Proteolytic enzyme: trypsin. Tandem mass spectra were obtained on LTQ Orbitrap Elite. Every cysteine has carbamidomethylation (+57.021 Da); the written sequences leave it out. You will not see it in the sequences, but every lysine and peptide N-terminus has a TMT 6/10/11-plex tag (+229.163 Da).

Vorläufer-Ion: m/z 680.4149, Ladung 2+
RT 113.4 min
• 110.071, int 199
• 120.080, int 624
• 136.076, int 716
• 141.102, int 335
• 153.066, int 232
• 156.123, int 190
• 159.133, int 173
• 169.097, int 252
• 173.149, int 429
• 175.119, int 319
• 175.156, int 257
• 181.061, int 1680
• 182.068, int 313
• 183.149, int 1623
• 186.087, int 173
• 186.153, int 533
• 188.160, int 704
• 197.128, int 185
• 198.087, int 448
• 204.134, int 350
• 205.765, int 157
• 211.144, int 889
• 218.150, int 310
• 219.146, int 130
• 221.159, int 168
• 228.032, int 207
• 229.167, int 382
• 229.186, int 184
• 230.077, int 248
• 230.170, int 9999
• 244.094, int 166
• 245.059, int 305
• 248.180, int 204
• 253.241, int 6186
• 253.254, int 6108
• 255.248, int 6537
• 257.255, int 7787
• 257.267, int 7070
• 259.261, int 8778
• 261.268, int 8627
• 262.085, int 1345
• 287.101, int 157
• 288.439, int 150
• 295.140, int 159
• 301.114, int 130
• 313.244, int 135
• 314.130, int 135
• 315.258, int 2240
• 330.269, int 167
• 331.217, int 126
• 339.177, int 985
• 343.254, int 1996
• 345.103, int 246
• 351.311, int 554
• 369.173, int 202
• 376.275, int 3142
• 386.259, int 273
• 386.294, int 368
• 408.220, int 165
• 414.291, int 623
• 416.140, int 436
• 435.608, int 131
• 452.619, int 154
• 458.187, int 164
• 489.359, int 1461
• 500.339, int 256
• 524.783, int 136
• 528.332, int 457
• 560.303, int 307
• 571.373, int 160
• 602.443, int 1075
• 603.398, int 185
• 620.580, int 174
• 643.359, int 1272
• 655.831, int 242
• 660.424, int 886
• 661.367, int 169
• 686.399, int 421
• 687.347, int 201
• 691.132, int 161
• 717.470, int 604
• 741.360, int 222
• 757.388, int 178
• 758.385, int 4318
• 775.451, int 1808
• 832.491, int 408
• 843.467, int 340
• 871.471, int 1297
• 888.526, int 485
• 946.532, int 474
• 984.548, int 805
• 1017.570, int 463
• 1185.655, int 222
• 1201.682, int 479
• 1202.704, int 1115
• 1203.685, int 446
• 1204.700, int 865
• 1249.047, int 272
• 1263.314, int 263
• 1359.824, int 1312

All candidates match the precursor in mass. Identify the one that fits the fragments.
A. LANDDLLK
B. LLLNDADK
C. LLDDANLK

Selected: A, LANDDLLK.

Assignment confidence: 99%
Explained peaks:
376.275  y1+
489.359  y2+
602.443  y3+
717.470  y4+
832.491  y5+
946.532  y6+
1017.570  y7+
343.254  b1+
414.291  b2+
528.332  b3+
643.359  b4+
758.385  b5+
871.471  b6+
984.548  b7+
741.360  b5-NH3+
315.258  a1+
386.294  a2+
500.339  a3+
1359.824  p+
230.170  whole tag